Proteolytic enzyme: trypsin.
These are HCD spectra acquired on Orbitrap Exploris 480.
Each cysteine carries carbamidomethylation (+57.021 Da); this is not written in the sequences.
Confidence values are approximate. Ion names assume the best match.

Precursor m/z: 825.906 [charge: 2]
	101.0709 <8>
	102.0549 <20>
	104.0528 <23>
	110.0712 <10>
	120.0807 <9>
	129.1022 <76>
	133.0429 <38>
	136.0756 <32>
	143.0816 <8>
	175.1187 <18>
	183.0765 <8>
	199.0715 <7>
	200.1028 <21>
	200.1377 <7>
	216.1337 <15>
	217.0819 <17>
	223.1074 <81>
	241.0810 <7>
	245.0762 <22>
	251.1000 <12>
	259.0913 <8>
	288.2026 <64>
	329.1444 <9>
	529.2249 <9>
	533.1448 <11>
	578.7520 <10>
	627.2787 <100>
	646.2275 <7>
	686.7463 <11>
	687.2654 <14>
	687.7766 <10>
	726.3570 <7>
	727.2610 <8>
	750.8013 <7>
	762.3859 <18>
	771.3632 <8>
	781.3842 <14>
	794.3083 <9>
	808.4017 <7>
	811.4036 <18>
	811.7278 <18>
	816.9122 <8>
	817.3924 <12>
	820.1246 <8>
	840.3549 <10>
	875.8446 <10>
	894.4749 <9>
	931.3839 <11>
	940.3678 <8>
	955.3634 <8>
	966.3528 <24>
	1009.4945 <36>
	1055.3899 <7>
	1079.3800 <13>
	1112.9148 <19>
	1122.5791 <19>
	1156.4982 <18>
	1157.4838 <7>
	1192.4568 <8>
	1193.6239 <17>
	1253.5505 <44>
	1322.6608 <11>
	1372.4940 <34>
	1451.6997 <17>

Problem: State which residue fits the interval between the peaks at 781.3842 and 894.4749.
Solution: Difference 113.0907, in line with leucine or isoleucine (L/I) (residue mass 113.0841).

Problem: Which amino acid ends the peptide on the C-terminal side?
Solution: Arginine (R).

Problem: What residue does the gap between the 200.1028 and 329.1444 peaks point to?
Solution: Observed 129.0416, residue mass 129.0426, matched to glutamate (E).

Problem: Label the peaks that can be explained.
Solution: y1+ +R = 175.1187 | y6+ = 781.3842 | y7+ +I = 894.4749 | y8+ +D = 1009.4945 | y9+ +I = 1122.5791 | y10+ +A = 1193.6239 | y11+ +E = 1322.6608 | y12+ +E = 1451.6997 | y12++ = 726.3570 | b2+ +AQ = 200.1028 | b3+ +E = 329.1444 | b5+ +EA = 529.2249 | b2-NH3+ = 183.0765 | parent-NH3++ = 817.3924 | imm Q = 101.0709 | imm E = 102.0549 | imm F = 120.0807

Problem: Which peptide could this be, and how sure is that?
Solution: AQEEAIDIDESKFR
Confidence: probable

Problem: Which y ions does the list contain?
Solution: y1, y6, y7, y8, y9, y10, y11 and y12.

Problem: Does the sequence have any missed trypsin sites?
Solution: Cleavage was missed after K12, for a total of 1.

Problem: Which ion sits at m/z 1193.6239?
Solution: Peak at m/z 1193.6239, assigned y10+: the last 10 residues (AIDIDESKFR), charge 1+.